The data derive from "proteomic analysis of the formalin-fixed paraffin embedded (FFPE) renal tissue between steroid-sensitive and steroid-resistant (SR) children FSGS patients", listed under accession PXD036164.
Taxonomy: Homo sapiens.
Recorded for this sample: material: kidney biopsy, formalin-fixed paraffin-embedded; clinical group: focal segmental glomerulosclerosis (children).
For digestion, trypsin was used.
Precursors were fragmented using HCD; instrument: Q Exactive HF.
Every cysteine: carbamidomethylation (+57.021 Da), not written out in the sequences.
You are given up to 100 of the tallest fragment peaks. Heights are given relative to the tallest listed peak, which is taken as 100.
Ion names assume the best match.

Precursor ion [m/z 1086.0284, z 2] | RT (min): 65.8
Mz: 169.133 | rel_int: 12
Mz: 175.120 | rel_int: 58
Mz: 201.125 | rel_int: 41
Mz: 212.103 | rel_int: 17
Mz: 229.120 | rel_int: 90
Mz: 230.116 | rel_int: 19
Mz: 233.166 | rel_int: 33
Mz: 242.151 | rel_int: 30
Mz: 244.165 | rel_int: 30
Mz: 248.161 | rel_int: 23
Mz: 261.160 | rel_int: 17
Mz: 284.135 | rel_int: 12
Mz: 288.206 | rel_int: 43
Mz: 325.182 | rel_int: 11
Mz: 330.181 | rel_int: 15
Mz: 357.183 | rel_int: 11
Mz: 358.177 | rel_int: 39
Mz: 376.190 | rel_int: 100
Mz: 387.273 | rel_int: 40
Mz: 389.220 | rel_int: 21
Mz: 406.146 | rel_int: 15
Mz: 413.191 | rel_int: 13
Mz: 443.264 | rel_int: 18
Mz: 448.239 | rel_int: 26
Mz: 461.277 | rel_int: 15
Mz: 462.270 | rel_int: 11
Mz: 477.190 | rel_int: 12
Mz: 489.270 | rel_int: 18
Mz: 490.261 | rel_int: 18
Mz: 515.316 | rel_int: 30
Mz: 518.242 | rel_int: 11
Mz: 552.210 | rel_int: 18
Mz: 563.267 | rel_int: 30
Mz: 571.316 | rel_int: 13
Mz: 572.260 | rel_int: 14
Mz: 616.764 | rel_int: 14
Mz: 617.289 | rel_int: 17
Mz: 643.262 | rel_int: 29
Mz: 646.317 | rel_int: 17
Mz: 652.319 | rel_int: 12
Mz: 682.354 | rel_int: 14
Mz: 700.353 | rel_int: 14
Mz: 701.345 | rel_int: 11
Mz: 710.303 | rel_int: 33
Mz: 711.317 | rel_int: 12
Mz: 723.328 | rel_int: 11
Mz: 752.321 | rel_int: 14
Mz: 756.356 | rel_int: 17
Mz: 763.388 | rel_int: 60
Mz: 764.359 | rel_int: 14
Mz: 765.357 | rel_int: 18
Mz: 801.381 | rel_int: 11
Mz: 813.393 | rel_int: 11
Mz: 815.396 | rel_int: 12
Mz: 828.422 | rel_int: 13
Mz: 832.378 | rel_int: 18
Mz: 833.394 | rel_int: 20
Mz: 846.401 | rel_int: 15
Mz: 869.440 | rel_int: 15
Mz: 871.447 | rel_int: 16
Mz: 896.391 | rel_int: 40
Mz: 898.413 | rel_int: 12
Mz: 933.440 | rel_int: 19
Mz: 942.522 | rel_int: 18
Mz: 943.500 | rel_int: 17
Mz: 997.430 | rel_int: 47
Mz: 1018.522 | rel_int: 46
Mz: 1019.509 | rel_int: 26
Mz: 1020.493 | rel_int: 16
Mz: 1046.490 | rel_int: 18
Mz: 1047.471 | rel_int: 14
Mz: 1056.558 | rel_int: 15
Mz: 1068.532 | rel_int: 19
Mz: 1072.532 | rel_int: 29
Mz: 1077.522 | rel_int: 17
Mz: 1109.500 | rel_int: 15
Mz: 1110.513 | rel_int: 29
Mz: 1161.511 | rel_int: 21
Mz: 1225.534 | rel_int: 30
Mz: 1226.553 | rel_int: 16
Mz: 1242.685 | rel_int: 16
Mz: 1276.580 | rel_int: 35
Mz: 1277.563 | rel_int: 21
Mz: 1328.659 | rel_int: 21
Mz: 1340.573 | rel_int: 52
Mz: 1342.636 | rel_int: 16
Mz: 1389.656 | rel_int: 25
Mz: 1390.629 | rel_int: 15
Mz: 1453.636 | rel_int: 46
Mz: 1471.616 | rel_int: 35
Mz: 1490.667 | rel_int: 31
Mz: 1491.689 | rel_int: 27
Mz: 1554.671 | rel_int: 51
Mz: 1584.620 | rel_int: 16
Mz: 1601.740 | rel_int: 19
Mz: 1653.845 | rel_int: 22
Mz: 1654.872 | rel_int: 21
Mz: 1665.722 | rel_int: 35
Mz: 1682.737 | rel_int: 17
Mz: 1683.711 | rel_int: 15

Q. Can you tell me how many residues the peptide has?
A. The peptide has 18 residues.

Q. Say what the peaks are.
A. y2 +TK (248.16) | y4 +AE (448.24) | y5 +D (563.27) | y6 +M[+15.9949] (710.30) | y7 +W (896.39) | y8 +T (997.43) | y9 +L (1110.51) | y10 +D (1225.53) | y11 +D (1340.57) | y12 +L (1453.64) | y13 +T (1554.67) | y14 +Q (1682.74) | y15^2+ +I (898.41) | b2 +EV (229.12) | b3 +F (376.19) | b4 +I (489.27) | y7-64 (832.38) | y12-64 (1389.66) | y14-17 (1665.72) | b3-18 (358.18) | b6-18 (700.35) | b6-17 (701.35) | a2 (201.13) | a4 (461.28) | parent-17^2+ (1077.52) | internal-FIQ (389.22)

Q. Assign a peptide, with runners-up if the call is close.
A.
1. EVFIQTLDDLTWM[+15.9949]DAETK | 99%

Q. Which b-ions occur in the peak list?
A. b2, b3 and b4.

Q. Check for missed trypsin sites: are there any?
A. There are none.

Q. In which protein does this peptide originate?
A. Neprilysin (MME, P08473), residues 449 to 466.